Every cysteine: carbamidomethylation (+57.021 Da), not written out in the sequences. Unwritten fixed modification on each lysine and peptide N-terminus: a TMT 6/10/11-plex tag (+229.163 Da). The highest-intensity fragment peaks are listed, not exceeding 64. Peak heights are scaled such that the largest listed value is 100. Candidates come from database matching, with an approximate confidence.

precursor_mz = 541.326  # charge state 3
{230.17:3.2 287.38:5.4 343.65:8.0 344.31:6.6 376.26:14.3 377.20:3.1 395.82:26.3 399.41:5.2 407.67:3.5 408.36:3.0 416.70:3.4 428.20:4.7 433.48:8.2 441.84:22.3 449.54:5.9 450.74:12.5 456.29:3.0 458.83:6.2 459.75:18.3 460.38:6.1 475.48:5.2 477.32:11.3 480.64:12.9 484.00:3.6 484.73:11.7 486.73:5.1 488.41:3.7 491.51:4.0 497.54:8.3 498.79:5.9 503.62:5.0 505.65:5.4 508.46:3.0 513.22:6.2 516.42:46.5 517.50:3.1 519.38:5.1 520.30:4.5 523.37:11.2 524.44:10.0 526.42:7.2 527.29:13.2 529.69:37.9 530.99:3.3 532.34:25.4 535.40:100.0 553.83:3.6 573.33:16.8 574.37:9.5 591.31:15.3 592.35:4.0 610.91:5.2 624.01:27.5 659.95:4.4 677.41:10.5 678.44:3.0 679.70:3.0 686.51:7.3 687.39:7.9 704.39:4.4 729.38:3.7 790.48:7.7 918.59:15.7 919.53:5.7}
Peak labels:
- 376.26: y1
- 377.20: y1+i
- 395.82: b5²⁺
- 450.74: b6-H2O²⁺
- 459.75: b6²⁺
- 477.32: y2
- 516.42: b7²⁺
- 535.40: p-H2O³⁺
- 573.33: b8²⁺ or y3-H2O
- 591.31: y3
- 592.35: y3+i
- 624.01: b9²⁺
- 677.41: b4
- 678.44: b4+i
- 687.39: y4-NH3
- 704.39: y4
- 790.48: b5
- 918.59: b6
- 919.53: b6+i
Proposed peptides:
1. IGNYLQLNTK - confident
Formula: C68[13C]8H126N16[15N]2O20
Calculated monoisotopic mass: 1620.9605 Da
Cleavages seen: 6 of 9
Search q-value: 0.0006
Neutral mass: 1620.956 Da
Cleavage: one end was not made by the enzyme

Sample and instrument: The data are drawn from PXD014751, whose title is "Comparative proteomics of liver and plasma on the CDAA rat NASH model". The material is from Rattus norvegicus. The sample: strain: Han Wistar (RjHan:WI); time: 12 weeks on diet; diet: CDAA and CSAA animals mixed in one TMT plex. Digestion enzyme: trypsin. Acquisition: CID on Orbitrap Fusion Lumos. Fragment masses are of low resolution, good to about 0.5 m/z.